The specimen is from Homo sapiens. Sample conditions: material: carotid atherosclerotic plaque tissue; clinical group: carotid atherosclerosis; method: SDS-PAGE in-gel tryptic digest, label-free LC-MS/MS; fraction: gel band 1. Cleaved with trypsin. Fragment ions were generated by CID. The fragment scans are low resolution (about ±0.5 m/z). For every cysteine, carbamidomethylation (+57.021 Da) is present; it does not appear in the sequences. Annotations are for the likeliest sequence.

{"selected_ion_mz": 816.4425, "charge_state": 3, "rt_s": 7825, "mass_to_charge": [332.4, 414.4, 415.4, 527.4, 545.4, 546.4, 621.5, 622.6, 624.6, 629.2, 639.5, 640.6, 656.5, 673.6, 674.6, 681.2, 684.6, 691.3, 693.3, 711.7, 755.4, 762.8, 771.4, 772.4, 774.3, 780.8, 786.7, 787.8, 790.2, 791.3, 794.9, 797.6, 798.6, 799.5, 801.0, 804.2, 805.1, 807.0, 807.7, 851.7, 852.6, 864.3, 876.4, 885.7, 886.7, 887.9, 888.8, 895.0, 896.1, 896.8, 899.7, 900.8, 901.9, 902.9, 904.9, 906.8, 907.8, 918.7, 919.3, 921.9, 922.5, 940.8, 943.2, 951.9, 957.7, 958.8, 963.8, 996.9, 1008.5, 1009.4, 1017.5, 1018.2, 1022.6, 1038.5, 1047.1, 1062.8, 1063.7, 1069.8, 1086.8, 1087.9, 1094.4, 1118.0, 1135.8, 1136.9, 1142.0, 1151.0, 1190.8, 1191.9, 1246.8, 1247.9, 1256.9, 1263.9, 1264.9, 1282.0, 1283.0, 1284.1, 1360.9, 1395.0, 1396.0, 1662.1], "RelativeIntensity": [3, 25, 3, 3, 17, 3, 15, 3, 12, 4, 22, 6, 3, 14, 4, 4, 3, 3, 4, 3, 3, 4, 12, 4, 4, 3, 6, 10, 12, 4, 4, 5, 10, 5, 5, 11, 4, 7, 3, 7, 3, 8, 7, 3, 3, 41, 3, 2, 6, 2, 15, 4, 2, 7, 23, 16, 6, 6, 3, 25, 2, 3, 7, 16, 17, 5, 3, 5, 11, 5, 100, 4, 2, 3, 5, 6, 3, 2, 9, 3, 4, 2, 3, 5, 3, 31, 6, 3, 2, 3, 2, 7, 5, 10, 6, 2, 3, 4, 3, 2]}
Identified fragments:
414.4: y4+
545.4: y5+ +M
673.6: y6+ +Q
786.7: y7+ +L
957.7: y9+ +GN
1086.8: y10+ +E
1256.9: y12+ +GL
771.4: y15++ +GVQ[+0.9840]
904.9: y18++ +PGI
639.5: b8+
906.8: b11+ +PGI
963.8: b12+ +G
1062.8: b13+ +V
1662.1: b19+
887.9: b20++ +L
951.9: b21++ +Q
1017.5: b22++ +M
1151.0: b25++ +PGI
656.5: y6-NH3+
621.5: b8-H2O+
415.4: y4+ isotope
546.4: y5+ isotope
622.6: b8-H2O+ isotope
640.6: b8+ isotope
674.6: y6+ isotope
907.8: b11+ isotope
958.8: y9+ isotope
1063.7: b13+ isotope
1087.9: y10+ isotope
First choice: GPTVGGGLPGIGVQ[+0.9840]GLEGNLQMPGIK
Conf.: moderate
Runners-up: GPTVGGGLPGIGVQGLEGN[+0.9840]LQMPGIK, very weak
The peaks do not settle the modification site.
Taxon: Homo sapiens
Observed mass: 2446.306 Da